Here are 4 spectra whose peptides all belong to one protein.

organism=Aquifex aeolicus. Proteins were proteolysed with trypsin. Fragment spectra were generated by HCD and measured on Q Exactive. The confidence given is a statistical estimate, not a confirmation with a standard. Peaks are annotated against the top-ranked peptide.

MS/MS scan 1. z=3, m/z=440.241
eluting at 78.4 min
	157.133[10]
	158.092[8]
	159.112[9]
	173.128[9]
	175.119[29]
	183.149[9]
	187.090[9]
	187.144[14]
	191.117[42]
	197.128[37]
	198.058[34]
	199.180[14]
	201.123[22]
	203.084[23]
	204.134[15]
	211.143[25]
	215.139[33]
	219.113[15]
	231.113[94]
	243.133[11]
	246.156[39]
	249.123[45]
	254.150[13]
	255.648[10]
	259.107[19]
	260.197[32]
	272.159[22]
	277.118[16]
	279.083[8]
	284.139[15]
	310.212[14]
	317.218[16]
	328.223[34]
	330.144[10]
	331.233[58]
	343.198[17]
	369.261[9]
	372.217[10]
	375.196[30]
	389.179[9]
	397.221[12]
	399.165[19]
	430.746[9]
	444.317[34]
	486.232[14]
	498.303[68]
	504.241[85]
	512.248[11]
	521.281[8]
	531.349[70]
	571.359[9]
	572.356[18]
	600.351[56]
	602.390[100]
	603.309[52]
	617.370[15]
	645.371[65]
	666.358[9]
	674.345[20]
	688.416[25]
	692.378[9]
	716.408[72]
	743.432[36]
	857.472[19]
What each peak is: y1 +R (175.119), y2 +A (246.156), y3 +E (375.196), y4 +E (504.241), y5 +V (603.309), y6 +A (674.345), b3 +RVI (369.261), b4 +E (498.303), b5 +F (645.371), b6 +A (716.408), y1-NH3 (158.092), y4-H2O (486.232), a6 (688.416)
Potential peptides: {"RVIEFAVEEAR": "99%"}
Apparently also in the isolation window: EFASIALK (2+, m/z 439.75): y2 (260.197), b2 (277.118), y3 (331.233), y4 (444.317), y5 (531.349), y6 (602.390)

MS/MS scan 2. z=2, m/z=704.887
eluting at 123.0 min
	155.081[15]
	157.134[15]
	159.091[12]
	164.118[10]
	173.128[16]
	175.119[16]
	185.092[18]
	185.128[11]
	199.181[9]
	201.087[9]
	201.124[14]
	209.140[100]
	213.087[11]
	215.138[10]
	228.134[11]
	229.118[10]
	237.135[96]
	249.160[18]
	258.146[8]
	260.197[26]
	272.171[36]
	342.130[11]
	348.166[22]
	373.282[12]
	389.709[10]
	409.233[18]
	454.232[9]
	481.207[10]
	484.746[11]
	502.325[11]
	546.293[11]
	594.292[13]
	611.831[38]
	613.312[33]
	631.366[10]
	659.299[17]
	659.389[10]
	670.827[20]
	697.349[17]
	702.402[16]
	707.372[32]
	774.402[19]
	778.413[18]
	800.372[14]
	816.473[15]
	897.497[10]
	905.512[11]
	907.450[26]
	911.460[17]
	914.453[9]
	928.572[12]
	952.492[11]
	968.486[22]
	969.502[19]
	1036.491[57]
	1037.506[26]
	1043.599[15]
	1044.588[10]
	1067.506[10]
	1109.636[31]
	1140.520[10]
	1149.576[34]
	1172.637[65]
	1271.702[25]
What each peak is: y2 +IK (260.197), y3 +L (373.282), y4 +E (502.325), y5 +E (631.366), y6 +A (702.402), y8 +LL (928.572), y9 +D (1043.599), y10 +E (1172.637), y11 +V (1271.702), b2 +HV (237.135), b4 +ED (481.207), b5 +L (594.292), b6 +L (707.372), b7 +A (778.413), b7²⁺ (389.709), b8 +E (907.450), b8²⁺ (454.232), b9 +E (1036.491), b10 +L (1149.576), b3-H2O (348.166), a2 (209.140), internal-LA-CO (157.134), internal-LA (185.128), internal-AE (201.087), internal-VE-CO (201.124), internal-VE (229.118)
Potential peptides: {"HVEDLLAEELIK": "99%"}

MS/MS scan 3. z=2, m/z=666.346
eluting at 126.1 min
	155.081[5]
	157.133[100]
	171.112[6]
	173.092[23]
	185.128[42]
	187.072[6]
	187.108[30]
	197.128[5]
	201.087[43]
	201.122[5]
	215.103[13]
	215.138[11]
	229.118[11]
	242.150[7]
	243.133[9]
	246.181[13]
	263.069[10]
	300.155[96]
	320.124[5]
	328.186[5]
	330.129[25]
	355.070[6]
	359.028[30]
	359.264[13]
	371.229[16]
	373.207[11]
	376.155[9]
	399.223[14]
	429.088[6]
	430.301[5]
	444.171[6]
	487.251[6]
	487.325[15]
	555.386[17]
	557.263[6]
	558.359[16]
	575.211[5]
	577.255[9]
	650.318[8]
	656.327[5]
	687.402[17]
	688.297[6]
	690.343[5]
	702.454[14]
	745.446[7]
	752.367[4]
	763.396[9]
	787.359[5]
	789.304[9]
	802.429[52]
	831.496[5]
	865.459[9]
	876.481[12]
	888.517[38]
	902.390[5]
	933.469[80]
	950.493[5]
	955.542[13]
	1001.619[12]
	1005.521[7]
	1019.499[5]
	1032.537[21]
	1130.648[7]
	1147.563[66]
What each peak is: y2 +VK (246.181), y3 +L (359.264), y4 +A (430.301), y5 +G (487.325), y6 +A (558.359), y7 +E (687.402), y8 +D (802.429), y9 +M (933.469), y10 +V (1032.537), y11 +D (1147.563), b2 +AI (185.128), b3 +D (300.155), b4 +V (399.223), b9 (902.390), a2 (157.133), a4 (371.229), internal-EA-CO (173.092), internal-EA (201.087), internal-ID-CO (201.122), internal-ID (229.118), internal-GAL (242.150)
Potential peptides: {"AIDVMDEAGALVK": "99%"}
Apparently also in the isolation window: VDLELLYNPEK (2+, m/z 666.86): b2 (215.103), b3 (328.186), y3 (373.207), y4 (487.251), y5 (650.318), y6 (763.396), y7 (876.481), y8 (1005.521)

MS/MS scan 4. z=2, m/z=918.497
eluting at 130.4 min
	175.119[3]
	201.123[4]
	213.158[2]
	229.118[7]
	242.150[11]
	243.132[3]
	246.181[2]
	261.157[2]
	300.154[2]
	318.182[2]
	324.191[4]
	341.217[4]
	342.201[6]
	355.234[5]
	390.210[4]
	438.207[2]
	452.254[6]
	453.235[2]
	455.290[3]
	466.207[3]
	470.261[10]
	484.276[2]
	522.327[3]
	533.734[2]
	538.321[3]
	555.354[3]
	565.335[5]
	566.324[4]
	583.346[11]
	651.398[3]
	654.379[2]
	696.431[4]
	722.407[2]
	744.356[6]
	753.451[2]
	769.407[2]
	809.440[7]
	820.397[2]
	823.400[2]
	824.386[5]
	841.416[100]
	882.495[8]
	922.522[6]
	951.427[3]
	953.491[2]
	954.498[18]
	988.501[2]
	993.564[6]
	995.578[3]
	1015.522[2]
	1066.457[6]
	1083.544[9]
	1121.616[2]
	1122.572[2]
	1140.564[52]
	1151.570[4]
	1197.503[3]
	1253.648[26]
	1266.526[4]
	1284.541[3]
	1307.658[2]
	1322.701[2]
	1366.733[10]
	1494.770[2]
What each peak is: y1 +R (175.119), y3 +SQ (390.210), y6 +PQE (744.356), y7 +P (841.416), y8 +L (954.498), y9 +E (1083.544), y10 +G (1140.564), y11 +L (1253.648), y12 +L (1366.733), b2 +EV (229.118), b3 +L (342.201), b4 +Q (470.261), b5 +L (583.346), b6 +L (696.431), b7 +G (753.451), b8 +E (882.495), b9 +L (995.578), y7-H2O (823.400), y7-NH3 (824.386), b3-H2O (324.191), b4-H2O (452.254), b4-NH3 (453.235), b5-H2O (565.335), b5-NH3 (566.324), a2 (201.123), a5 (555.354), internal-VL (213.158), internal-LQ (242.150), internal-EL (243.132), internal-LGE (300.154), internal-VLQ (341.217), internal-LQL (355.234)
Potential peptides: {"EVLQLLGELPPQESQR": "99%"}

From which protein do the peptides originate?
ATP-dependent Clp protease (clpC, O67325).

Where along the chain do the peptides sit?
RVIEFAVEEAR (83-93), EVLQLLGELPPQESQR (134-149), AIDVMDEAGALVK (384-396), HVEDLLAEELIK (764-775).

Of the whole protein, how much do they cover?
52 of 810 amino acid residues (6%).